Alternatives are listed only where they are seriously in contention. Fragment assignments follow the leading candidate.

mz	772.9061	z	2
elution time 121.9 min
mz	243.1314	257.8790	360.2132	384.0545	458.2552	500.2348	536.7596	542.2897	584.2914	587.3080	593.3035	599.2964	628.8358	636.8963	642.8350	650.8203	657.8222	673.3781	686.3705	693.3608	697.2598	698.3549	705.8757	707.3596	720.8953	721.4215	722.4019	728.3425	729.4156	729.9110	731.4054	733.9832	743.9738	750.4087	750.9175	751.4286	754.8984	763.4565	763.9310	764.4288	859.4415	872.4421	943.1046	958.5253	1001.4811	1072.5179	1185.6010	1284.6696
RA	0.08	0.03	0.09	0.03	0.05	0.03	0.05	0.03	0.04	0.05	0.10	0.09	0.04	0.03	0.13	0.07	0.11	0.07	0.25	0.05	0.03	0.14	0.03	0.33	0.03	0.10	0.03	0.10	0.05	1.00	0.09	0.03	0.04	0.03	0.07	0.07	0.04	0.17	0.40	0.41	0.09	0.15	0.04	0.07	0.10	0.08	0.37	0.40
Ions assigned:
- y2-H2O, 243.1314
- y3, 360.2132
- b10²⁺, 536.7596
- b5, 587.3080
- b11²⁺, 593.3035
- b12²⁺, 642.8350
- y6, 673.3781
- b6, 686.3705
- b13-H2O²⁺, 698.3549
- b13²⁺, 707.3596
- y8, 859.4415
- b8, 872.4421
- b9, 1001.4811
- b10, 1072.5179
- b11, 1185.6010
- b12, 1284.6696
First choice: SLKEEVGEEAIVEL, 99%
Elemental formula: C67H113N15O26
Calculated monoisotopic mass: 1543.7981 Da
Precursor error: -0.3 ppm
Intensity explained: 42%
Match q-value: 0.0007
Protein: Myosin-9 (MYH9, P35579)
Residues: 45-58
Species: Homo sapiens
Order not fixed by the main ion series: S1-E5, G7-E8

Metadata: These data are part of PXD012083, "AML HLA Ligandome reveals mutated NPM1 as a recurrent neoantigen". Sampled organism(s): Homo sapiens. Take into account that no protease digestion was applied to these peptides. Dissociation method: CID.